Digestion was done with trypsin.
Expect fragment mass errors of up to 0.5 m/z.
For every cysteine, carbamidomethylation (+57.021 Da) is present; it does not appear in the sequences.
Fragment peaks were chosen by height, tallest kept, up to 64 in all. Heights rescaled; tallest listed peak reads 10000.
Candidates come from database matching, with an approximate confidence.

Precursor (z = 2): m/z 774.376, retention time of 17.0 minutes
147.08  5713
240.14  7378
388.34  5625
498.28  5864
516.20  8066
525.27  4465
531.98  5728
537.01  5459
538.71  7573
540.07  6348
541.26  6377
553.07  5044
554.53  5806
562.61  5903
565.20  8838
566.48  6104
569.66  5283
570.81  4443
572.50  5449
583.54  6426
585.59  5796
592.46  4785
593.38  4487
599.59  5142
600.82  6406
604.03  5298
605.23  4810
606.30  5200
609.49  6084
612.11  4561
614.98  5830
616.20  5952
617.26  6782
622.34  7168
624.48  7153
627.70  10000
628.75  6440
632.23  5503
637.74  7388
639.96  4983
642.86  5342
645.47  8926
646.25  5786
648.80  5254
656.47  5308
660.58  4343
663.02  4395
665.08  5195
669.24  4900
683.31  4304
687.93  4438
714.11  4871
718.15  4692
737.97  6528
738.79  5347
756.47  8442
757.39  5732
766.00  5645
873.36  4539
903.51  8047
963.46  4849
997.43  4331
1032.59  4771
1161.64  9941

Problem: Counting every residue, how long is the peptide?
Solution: Residue count: 12.

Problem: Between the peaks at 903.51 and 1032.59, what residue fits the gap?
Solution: The spacing of 129.08 matches glutamate (E), whose residue mass is 129.04.

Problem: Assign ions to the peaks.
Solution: 147.08 (y1), 388.34 (y3), 903.51 (y7), 1032.59 (y8), 1161.64 (y9), 516.20 (b4), 498.28 (b4-18), 645.47 (y5 or b5)

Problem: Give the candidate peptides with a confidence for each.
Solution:
1. EEKEEEEQEKLK [very strong, 99%]

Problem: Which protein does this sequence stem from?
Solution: Caldesmon 1 (Cald1, E9QA15), residues 186 to 197.

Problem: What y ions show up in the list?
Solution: y1, y3, y7, y8 and y9.

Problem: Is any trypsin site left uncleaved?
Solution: Cleavage did not occur after K3 and K10; the total is 2.

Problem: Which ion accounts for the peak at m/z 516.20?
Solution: The annotation at m/z 516.20 is b4, which stands for the first 4 residues (EEKE), charge 1+.